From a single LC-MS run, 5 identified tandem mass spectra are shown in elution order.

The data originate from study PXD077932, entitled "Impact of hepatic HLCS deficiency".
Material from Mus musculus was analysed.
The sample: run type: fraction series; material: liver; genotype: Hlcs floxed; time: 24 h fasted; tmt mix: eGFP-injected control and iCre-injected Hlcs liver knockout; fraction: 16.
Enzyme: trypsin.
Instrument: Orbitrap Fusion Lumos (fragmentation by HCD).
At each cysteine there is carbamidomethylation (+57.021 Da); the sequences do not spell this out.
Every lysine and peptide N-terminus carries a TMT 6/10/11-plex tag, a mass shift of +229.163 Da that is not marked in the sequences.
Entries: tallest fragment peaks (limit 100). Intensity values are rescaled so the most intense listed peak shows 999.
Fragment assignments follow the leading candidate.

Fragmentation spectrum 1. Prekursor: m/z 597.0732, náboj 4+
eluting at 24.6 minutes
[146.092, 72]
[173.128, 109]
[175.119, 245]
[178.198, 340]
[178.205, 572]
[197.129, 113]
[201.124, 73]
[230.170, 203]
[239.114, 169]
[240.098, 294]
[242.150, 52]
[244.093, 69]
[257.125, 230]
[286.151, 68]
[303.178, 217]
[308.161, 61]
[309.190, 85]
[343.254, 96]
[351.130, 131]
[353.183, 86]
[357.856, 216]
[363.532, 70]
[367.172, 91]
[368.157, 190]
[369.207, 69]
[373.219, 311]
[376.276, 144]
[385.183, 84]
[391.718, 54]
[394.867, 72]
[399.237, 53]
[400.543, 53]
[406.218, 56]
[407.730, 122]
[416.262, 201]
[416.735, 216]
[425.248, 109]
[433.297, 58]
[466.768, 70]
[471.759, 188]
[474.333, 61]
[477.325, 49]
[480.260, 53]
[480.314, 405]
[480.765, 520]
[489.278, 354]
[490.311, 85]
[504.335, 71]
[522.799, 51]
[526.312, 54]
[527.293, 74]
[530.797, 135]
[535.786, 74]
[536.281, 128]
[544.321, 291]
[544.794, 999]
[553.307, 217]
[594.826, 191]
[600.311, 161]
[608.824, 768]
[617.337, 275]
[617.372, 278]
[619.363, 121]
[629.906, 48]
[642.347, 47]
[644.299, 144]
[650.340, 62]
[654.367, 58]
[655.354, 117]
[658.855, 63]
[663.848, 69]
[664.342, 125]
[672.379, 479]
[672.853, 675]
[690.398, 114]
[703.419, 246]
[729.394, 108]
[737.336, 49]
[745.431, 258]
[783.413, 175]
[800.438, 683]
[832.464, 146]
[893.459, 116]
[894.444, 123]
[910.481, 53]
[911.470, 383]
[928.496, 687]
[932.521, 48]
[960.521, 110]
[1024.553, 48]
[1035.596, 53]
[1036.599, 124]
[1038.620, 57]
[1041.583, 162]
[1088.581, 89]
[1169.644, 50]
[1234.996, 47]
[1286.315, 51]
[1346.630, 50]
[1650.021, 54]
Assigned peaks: 175.119 = y1, 303.178 = y2, 416.262 = y3, 544.321 = y4, 672.379 = y5, 800.438 = y6, 928.496 = y7, 1041.583 = y8, 1169.644 = y9, 343.254 = b1, 480.314 = b2, 617.372 = b3, 309.190 = b3 2+, 745.431 = b4, 373.219 = b4 2+, 832.464 = b5, 416.735 = b5 2+, 960.521 = b6, 480.765 = b6 2+, 1088.581 = b7, 544.794 = b7 2+, 363.532 = b7 3+, 608.824 = b8 2+, 406.218 = b8 3+, 672.853 = b9 2+, 729.394 = b10 2+, 286.151 = y2-NH3, 399.237 = y3-NH3, 526.312 = y4-H2O, 527.293 = y4-NH3, 655.354 = y5-NH3, 783.413 = y6-NH3, 911.470 = y7-NH3, 1024.553 = y8-NH3, 407.730 = b5-H2O 2+, 471.759 = b6-H2O 2+, 535.786 = b7-H2O 2+, 536.281 = b7-NH3 2+, 600.311 = b8-NH3 2+, 663.848 = b9-H2O 2+, 664.342 = b9-NH3 2+, 932.521 = a6, 242.150 = internal QI, 257.125 = internal QQ, 385.183 = internal QQQ, 230.170 = whole tag
Best hit: LHHQSQQQQIQQQQLQR - near certain
Calculated mass: 2384.2624 Da | Taxon: Mus musculus

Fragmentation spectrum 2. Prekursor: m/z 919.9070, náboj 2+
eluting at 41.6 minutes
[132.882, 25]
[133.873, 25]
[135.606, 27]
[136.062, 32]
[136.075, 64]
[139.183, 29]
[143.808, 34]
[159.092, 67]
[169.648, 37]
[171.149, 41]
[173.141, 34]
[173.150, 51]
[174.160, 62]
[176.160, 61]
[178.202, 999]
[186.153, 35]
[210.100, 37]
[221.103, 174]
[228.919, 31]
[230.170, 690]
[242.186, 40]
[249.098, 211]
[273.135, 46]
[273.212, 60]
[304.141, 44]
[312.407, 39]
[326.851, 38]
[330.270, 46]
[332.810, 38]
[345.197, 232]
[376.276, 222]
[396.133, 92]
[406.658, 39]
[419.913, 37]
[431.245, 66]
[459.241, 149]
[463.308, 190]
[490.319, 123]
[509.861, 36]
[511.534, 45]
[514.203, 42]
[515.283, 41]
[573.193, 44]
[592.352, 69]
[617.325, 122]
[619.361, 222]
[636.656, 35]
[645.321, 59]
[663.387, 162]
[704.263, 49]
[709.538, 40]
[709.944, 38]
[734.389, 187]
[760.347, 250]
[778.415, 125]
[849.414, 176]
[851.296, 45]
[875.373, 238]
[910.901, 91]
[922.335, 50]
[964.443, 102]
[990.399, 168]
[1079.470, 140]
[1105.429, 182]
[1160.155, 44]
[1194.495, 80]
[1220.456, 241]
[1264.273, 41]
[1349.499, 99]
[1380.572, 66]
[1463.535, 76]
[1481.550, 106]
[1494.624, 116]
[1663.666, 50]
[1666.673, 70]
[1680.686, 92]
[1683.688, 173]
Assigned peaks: 376.276 = y1, 490.319 = y2, 619.361 = y3, 734.389 = y4, 849.414 = y5, 964.443 = y6, 1079.470 = y7, 1194.495 = y8, 1380.572 = y9, 1494.624 = y10, 345.197 = b1, 459.241 = b2, 645.321 = b3, 760.347 = b4, 875.373 = b5, 990.399 = b6, 1105.429 = b7, 1220.456 = b8, 1349.499 = b9, 1463.535 = b10, 431.245 = a2, 617.325 = a3, 910.901 = precursor-H2O 2+, 159.092 = Imm-W, 230.170 = whole tag
Best hit: DNWDDDDDENK - near certain
Calculated mass: 1837.8008 Da

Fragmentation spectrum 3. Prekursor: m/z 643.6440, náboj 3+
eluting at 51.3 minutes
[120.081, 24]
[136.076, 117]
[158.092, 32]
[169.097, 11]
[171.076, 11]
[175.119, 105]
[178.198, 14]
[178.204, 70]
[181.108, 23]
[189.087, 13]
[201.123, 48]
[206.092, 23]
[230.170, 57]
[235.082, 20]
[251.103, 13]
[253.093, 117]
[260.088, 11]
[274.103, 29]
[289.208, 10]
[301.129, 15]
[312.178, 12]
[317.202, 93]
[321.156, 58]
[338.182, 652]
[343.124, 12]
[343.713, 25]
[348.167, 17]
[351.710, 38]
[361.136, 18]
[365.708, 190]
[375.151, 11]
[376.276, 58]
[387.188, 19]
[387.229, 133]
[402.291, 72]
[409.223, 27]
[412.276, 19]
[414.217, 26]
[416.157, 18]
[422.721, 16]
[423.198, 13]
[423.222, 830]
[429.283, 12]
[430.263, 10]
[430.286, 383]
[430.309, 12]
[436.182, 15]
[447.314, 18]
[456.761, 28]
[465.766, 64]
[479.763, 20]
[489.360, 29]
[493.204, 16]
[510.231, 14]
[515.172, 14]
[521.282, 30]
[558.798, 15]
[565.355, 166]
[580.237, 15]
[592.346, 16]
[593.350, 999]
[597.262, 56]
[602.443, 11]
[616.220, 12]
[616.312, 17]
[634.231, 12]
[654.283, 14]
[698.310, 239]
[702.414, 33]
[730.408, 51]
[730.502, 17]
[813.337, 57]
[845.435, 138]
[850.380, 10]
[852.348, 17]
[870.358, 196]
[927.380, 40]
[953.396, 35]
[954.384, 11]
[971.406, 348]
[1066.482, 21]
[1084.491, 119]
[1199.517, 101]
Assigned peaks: 175.119 = y1, 338.182 = y2, 510.231 = y4, 597.262 = y5, 698.310 = y6, 813.337 = y7, 870.358 = y8, 971.406 = y9, 1084.491 = y10, 1199.517 = y11, 317.202 = b1, 430.286 = b2, 593.350 = b3, 730.408 = b4, 365.708 = b4 2+, 845.435 = b5, 423.222 = b5 2+, 479.763 = b6 2+, 558.798 = b8 2+, 616.312 = b9 2+, 158.092 = y1-NH3, 321.156 = y2-NH3, 436.182 = y3-NH3, 493.204 = y4-NH3, 580.237 = y5-NH3, 852.348 = y8-H2O, 953.396 = y9-H2O, 954.384 = y9-NH3, 1066.482 = y10-H2O, 412.276 = b2-H2O, 414.217 = b5-H2O 2+, 521.282 = b7-H2O 2+, 289.208 = a1, 402.291 = a2, 565.355 = a3, 702.414 = a4, 171.076 = internal TS-H2O, 189.087 = internal TS, 253.093 = internal HD, 260.088 = internal SGD, 274.103 = internal TGD, 301.129 = internal YH, 361.136 = internal GDTS, 375.151 = internal TGDT, 387.188 = internal DITG, 416.157 = internal YHD, 136.076 = Imm-Y, 230.170 = whole tag
Best hit: SLYHDITGDTSGDYR - near certain
Calculated mass: 1927.9115 Da | Taxon: Mus musculus

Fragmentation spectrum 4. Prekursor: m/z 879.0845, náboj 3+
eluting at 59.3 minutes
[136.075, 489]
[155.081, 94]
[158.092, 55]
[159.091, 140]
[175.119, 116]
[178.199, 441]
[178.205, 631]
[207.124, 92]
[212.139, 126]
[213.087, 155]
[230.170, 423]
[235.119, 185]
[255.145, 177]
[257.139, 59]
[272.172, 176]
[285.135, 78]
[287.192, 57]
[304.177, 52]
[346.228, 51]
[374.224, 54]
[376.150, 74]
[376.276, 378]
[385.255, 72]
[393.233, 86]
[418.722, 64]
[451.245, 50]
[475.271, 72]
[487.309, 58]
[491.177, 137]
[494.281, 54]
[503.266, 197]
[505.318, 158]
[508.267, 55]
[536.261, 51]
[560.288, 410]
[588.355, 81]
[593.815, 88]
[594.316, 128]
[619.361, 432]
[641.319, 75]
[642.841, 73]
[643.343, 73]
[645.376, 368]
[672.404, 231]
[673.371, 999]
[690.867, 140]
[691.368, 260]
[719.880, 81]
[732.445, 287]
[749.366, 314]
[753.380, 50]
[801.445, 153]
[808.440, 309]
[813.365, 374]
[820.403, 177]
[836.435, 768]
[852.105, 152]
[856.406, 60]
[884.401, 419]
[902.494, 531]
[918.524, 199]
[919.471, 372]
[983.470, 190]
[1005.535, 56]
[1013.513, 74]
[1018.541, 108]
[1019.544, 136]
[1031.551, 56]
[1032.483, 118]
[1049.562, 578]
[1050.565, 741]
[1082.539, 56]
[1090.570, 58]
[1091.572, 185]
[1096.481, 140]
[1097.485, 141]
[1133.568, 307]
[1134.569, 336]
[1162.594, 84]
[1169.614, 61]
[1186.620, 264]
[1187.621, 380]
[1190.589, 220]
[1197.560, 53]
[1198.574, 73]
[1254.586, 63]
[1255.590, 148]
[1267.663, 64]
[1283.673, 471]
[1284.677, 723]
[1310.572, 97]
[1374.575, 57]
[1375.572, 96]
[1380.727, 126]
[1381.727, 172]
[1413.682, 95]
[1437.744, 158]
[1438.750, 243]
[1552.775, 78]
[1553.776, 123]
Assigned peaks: 376.276 = y1, 505.318 = y2, 619.361 = y3, 732.445 = y4, 918.524 = y5, 393.233 = b1, 494.281 = b2, 641.319 = b3, 813.365 = b5, 884.401 = b6, 1096.481 = b8, 1374.575 = b10, 487.309 = y2-H2O, 749.366 = b5-CH4SO, 820.403 = b6-CH4SO, 1032.483 = b8-CH4SO, 1310.572 = b10-CH4SO, 856.406 = a6, 136.075 = Imm-Y, 159.091 = Imm-W, 230.170 = whole tag, 1097.485 = b8 isotope
Best hit: YTM(+15.99)GDAPDYDQSQWLNEK - near certain
Calculated mass: 2634.2314 Da | Taxon: Mus musculus

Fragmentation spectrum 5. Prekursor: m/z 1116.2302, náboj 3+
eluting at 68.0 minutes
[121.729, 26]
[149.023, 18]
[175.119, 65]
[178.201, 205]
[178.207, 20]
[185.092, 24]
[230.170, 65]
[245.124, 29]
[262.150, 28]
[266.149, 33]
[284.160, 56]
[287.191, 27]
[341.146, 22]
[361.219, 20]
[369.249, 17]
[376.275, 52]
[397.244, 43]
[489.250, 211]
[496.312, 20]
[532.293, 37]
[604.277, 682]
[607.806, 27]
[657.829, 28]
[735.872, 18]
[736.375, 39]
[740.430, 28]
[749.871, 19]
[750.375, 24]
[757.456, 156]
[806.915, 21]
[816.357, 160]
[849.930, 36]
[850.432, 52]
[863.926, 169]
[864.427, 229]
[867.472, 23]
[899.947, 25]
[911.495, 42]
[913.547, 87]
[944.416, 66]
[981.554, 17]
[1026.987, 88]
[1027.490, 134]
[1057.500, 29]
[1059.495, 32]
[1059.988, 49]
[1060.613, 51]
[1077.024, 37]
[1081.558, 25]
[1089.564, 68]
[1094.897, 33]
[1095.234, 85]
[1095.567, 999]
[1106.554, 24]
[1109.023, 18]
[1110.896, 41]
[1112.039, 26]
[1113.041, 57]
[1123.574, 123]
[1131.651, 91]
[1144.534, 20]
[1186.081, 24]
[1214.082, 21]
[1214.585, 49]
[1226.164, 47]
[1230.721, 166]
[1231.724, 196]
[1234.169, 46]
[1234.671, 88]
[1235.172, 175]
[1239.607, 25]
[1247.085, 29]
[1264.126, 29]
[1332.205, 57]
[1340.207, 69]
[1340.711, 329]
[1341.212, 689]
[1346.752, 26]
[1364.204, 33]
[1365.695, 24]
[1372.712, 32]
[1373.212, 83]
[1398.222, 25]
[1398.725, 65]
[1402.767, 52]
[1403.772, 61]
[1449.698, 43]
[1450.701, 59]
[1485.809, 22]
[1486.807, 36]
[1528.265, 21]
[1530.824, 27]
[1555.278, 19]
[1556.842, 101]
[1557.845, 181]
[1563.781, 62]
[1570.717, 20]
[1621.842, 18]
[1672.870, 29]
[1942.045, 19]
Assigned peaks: 175.119 = y1, 262.150 = y2, 361.219 = y3, 757.456 = y7, 913.547 = y9, 1060.613 = y10, 1131.651 = y11, 1230.721 = y12, 1402.767 = y14, 287.191 = b1, 489.250 = b3, 604.277 = b4, 816.357 = b6, 944.416 = b7, 1057.500 = b8, 749.871 = b12 2+, 863.926 = b14 2+, 245.124 = y2-NH3, 740.430 = y7-NH3, 1485.809 = y15-CH4SO, 1556.842 = y16-CH4SO, 1094.897 = precursor-CH4SO 3+, 266.149 = internal VPS-H2O, 284.160 = internal VPS, 341.146 = internal PDQ, 397.244 = internal PSVI, 496.312 = internal PSVIV, 230.170 = whole tag, 750.375 = b12 2+ isotope, 864.427 = b14 2+ isotope, 1095.234 = precursor-CH4SO 3+ isotope, 1231.724 = y12 isotope, 1403.772 = y14 isotope, 1486.807 = y15-CH4SO isotope, 1557.845 = y16-CH4SO isotope
Best hit: GSDDPDQIREGVLDAM(+15.99)GDVAFGVPSVIVSR - near certain
Calculated mass: 3345.6714 Da | Taxon: Mus musculus